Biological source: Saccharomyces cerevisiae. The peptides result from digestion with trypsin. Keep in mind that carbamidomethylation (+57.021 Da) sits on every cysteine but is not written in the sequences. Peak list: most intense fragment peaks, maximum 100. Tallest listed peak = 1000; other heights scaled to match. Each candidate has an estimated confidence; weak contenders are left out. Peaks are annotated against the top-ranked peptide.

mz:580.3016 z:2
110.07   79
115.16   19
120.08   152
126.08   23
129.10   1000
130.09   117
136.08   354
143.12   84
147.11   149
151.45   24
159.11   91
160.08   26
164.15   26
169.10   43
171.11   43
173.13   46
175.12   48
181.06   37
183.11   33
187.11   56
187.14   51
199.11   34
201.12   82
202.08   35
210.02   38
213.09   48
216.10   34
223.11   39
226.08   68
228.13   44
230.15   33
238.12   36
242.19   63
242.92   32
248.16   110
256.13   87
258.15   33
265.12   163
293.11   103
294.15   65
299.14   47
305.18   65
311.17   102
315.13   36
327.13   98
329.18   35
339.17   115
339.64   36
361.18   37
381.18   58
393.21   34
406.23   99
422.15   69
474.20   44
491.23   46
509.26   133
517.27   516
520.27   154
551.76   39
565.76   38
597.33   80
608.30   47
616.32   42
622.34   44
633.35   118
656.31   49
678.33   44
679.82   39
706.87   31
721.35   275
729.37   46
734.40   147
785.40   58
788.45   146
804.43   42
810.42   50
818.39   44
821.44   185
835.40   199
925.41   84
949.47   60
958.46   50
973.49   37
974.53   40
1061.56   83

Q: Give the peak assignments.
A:
- 147.11: y1 +K
- 248.16: y2 +T
- 305.18: y3 +G
- 406.23: y4 +T
- 520.27: y5 +N
- 633.35: y6 +I
- 734.40: y7 +T
- 821.44: y8 +S
- 226.08: b2 +[Gln->pyro-Glu]-QN
- 339.17: b3 +L
- 129.10: y1-H2O
- 130.09: y1-NH3
- 230.15: y2-H2O
- 616.32: y6-NH3
- 311.17: a3
- 329.18: internal TIN

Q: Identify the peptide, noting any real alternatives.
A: {"[Gln->pyro-Glu]-QNLSTINTGTK": "99%"}

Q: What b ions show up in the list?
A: b2 and b3.

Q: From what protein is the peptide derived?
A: Nuclear GTP-binding protein NUG1 (NUG1, P40010), residues 467 to 477.

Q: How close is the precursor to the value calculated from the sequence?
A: The mass error is +0.5 ppm, as the calculated m/z is 580.3013.

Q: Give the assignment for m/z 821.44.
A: The peak at m/z 821.44 comes from y8, that is, the last 8 residues (STINTGTK), charge 1+.